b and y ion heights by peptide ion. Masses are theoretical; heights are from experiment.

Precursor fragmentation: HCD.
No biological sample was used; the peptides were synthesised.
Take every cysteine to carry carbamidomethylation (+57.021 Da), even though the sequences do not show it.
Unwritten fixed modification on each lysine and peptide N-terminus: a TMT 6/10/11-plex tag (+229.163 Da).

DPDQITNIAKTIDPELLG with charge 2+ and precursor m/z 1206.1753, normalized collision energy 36
345.197   48.0 b_1
528.303   2.0 y_5
557.277   32.0 b_3
685.335   12.0 b_4
777.948   13.0 b_10 2+
798.419   8.0 b_5
828.472   14.0 b_11 2+
885.014   6.0 b_12 2+
899.467   5.0 b_6
942.528   100.0 b_13 2+
985.554   3.0 y_16 2+
1013.510   9.0 b_7
1055.575   12.0 b_15 2+
1112.117   4.0 b_16 2+
1126.594   5.0 b_8
1168.659   2.0 b_17 2+
1197.631   7.0 b_9
1214.719   2.0 y_9
1285.756   1.0 y_10

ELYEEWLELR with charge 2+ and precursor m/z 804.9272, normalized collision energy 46
175.119   92.0 y_1
288.203   76.0 y_2
359.213   100.0 b_1
417.246   6.0 y_3
472.297   61.0 b_2
530.330   6.0 y_4
635.360   45.0 b_3
716.409   16.0 y_5
764.403   64.0 b_4
845.452   8.0 y_6
893.445   60.0 b_5
974.494   3.0 y_7
1079.525   6.0 b_6
1137.557   3.0 y_8
1250.642   4.0 y_9

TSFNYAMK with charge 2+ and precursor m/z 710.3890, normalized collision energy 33
331.218   71.0 b_1
376.276   100.0 y_1
418.250   48.0 b_2
507.316   79.0 y_2
565.318   47.0 b_3
578.353   83.0 y_3
679.361   77.0 b_4
741.417   61.0 y_4
842.425   78.0 b_5
855.460   64.0 y_5
913.462   87.0 b_6
1002.528   45.0 y_6
1044.502   53.0 b_7
1089.560   87.0 y_7

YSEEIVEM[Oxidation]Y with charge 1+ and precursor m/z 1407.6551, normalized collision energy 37
393.234   16.0 b_1
480.266   12.0 b_2
609.308   32.0 b_3
738.351   100.0 b_4
851.435   38.0 b_5
950.503   18.0 b_6
1079.546   8.0 b_7

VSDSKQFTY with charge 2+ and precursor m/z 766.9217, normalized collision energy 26
329.239   37.0 b_1
416.271   10.0 b_2
488.297   12.0 b_5 2+
531.298   95.0 b_3
552.327   40.0 b_6 2+
618.330   5.0 b_4
625.861   83.0 b_7 2+
676.385   89.0 b_8 2+
915.514   6.0 y_5
975.588   5.0 b_5
1002.546   100.0 y_6
1117.573   10.0 y_7
1204.605   62.0 y_8

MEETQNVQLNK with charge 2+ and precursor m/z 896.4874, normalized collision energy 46
361.211   92.0 b_1
376.276   68.0 y_1
490.253   100.0 b_2
490.319   32.0 y_2
603.403   22.0 y_3
619.296   93.0 b_3
720.344   51.0 b_4
731.461   7.0 y_4
848.402   41.0 b_5
962.445   53.0 b_6
1061.513   9.0 b_7

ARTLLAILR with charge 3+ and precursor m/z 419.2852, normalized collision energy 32
175.119   73.0 y_1
229.158   24.0 b_2 2+
236.666   3.0 y_4 2+
279.682   8.0 b_3 2+
288.203   15.0 y_2
301.207   6.0 b_1
336.224   7.0 b_4 2+
392.766   16.0 b_5 2+
400.274   2.0 y_7 2+
401.287   33.0 y_3
428.284   90.0 b_6 2+
472.324   100.0 y_4
478.324   2.0 y_8 2+
484.826   84.0 b_7 2+
585.408   57.0 y_5
671.440   2.0 b_4
698.492   16.0 y_6
784.524   3.0 b_5
799.540   13.0 y_7
855.561   20.0 b_6
968.645   8.0 b_7

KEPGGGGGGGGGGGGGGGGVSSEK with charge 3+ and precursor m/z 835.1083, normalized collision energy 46
294.218   15.0 b_1 2+
358.739   41.0 b_2 2+
376.276   87.0 y_1
407.265   5.0 b_3 2+
435.776   11.0 b_4 2+
464.287   14.0 b_5 2+
492.798   15.0 b_6 2+
505.318   39.0 y_2
521.308   19.0 b_7 2+
549.819   24.0 b_8 2+
578.330   28.0 b_9 2+
587.428   71.0 b_1
592.350   51.0 y_3
606.841   29.0 b_10 2+
635.351   32.0 b_11 2+
663.862   27.0 b_12 2+
679.382   100.0 y_4
692.373   22.0 b_13 2+
716.471   56.0 b_2
720.883   17.0 b_14 2+
749.394   13.0 b_15 2+
777.905   11.0 b_16 2+
778.451   15.0 y_5
806.416   12.0 b_17 2+
813.523   3.0 b_3
834.926   9.0 b_18 2+
835.472   13.0 y_6
863.437   4.0 b_19 2+
870.545   9.0 b_4
892.494   11.0 y_7
927.566   8.0 b_5
949.515   9.0 y_8
984.588   7.0 b_6
1006.537   9.0 y_9
1041.609   6.0 b_7
1063.558   6.0 y_10
1098.631   6.0 b_8
1120.580   3.0 y_11
1155.652   5.0 b_9
1177.601   4.0 y_12
1212.674   6.0 b_10
1234.623   3.0 y_13
1269.695   4.0 b_11
1326.717   3.0 b_12

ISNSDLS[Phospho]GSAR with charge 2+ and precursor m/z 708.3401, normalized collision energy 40
175.119   100.0 y_1
246.156   16.0 y_2
343.254   54.0 b_1
390.210   28.0 y_4
430.286   18.0 b_2
544.329   18.0 b_3
746.388   95.0 b_5
859.472   6.0 b_6

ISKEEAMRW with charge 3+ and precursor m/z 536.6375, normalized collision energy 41
205.097   6.0 y_1
343.254   18.0 b_1
361.198   6.0 y_2
394.276   12.0 b_3 2+
430.286   8.0 b_2
458.797   35.0 b_4 2+
492.239   3.0 y_3
523.318   100.0 b_5 2+
558.837   70.0 b_6 2+
563.276   20.0 y_4
589.813   3.0 y_7 2+
624.357   37.0 b_7 2+
692.318   14.0 y_5
821.361   6.0 y_6
1045.629   2.0 b_5
1265.651   2.0 y_8

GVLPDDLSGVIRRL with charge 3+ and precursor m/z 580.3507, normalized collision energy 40
132.102   1.0 y_1
222.656   1.0 y_3 2+
279.198   1.0 y_4 2+
287.192   14.0 b_1
288.203   8.0 y_2
328.732   1.0 y_5 2+
386.260   63.0 b_2
400.759   63.0 y_7 2+
444.304   3.0 y_3
457.301   65.0 y_8 2+
499.344   100.0 b_3
514.814   28.0 y_9 2+
557.388   1.0 y_4
572.328   1.0 y_10 2+
620.854   15.0 y_11 2+
677.396   4.0 y_12 2+
711.424   23.0 b_5
713.478   3.0 y_6
726.425   4.0 b_12 2+
726.930   4.0 y_13 2+
800.510   6.0 y_7
826.451   60.0 b_6
913.594   4.0 y_8
939.535   2.0 b_7
1028.621   2.0 y_9
1083.588   2.0 b_9
1240.701   3.0 y_11

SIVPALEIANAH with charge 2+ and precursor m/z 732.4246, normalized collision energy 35
156.077   100.0 y_1
227.114   32.0 y_2
317.202   13.0 b_1
341.157   18.0 y_3
412.194   16.0 y_4
430.286   38.0 b_2
525.278   6.0 y_5
529.355   95.0 b_3
626.407   2.0 b_4
654.321   2.0 y_6
697.445   42.0 b_5
810.529   25.0 b_6
935.495   12.0 y_9
939.571   64.0 b_7
1034.563   4.0 y_10
1052.655   14.0 b_8
1123.692   9.0 b_9
1237.735   9.0 b_10
1308.772   7.0 b_11

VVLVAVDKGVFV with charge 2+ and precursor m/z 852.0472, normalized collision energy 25
329.239   16.0 b_1
428.307   13.0 b_2
541.391   17.0 b_3
640.460   19.0 b_4
641.929   28.0 b_8 2+
670.439   12.0 b_9 2+
711.497   12.0 b_5
719.974   100.0 b_10 2+
778.502   24.0 y_5
793.508   66.0 b_11 2+
810.565   11.0 b_6
893.529   10.0 y_6
925.592   26.0 b_7
992.598   6.0 y_7
1063.635   19.0 y_8
1162.703   11.0 y_9
1275.787   11.0 y_10
1374.856   10.0 y_11

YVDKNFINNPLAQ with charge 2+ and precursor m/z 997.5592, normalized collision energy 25
147.076   4.0 y_1
218.114   11.0 y_2
331.198   1.0 y_3
393.234   8.0 b_1
428.250   60.0 y_4
492.302   6.0 b_2
542.293   8.0 y_5
607.329   31.0 b_3
613.353   6.0 b_6 2+
656.336   4.0 y_6
669.895   10.0 b_7 2+
726.916   15.0 b_8 2+
769.420   2.0 y_7
783.938   78.0 b_9 2+
832.464   22.0 b_10 2+
889.006   83.0 b_11 2+
924.525   100.0 b_12 2+
964.587   2.0 b_4
1078.630   2.0 b_5
1225.698   3.0 b_6
1338.782   4.0 b_7
1387.790   3.0 y_10
1452.825   3.0 b_8
1566.868   4.0 b_9